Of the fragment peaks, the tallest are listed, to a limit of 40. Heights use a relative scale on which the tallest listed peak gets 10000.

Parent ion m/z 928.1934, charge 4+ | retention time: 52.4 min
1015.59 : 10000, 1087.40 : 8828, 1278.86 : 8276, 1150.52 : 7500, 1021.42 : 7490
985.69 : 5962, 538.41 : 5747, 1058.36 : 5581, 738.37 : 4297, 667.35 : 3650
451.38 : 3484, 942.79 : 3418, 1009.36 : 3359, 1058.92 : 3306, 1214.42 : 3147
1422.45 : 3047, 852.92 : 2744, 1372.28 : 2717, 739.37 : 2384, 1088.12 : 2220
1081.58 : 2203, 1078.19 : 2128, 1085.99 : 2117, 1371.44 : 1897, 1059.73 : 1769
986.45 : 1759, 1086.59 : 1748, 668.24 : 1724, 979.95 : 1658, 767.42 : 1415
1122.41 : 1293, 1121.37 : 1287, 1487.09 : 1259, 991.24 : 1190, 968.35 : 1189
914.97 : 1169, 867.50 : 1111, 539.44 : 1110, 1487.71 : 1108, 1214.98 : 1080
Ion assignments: 451.38 [y1], 538.41 [y2], 667.35 [y3], 738.37 [y4], 867.50 [y5], 968.35 [y6], 1121.37 [b7], 1021.42 [b13(2+)], 1085.99 [b14(2+)], 1150.52 [b15(2+)], 1214.42 [b16(2+)], 1278.86 [b17(2+)], 1371.44 [b19(2+)], 1487.09 [b21(2+)], 1422.45 [b20(2+) or b10], 539.44 [y2 isotope], 668.24 [y3 isotope], 739.37 [y4 isotope]
Top candidate: (tmtpro)-EDEQEGETEAEGK(tmtpro)EEQEGETEAESK(tmtpro), almost certain
PTMs: a TMTpro tag on the N-terminus, a TMTpro tag on K13 and a TMTpro tag on K25; Elemental formula: C133[13C]21H244N32[15N]6O66; Error: +0.4 ppm; Matched intensity: 48%; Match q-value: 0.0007; Source protein: Sodium/potassium/calcium exchanger 1 (Slc24a1, Q91WD8); Residues: 812-836; Measured neutral mass: 3708.744 Da

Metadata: Source organism: Mus musculus. Sample details: material: retina; mixed conditions: nine mouse strains at 4, 12 and 18 months, both sexes, plus pooled carrier channel. Digest: trypsin. The fragmentation method was CID, and the measurements were made on Orbitrap Eclipse. Low-resolution MS/MS; allow 0.5 m/z on fragment masses.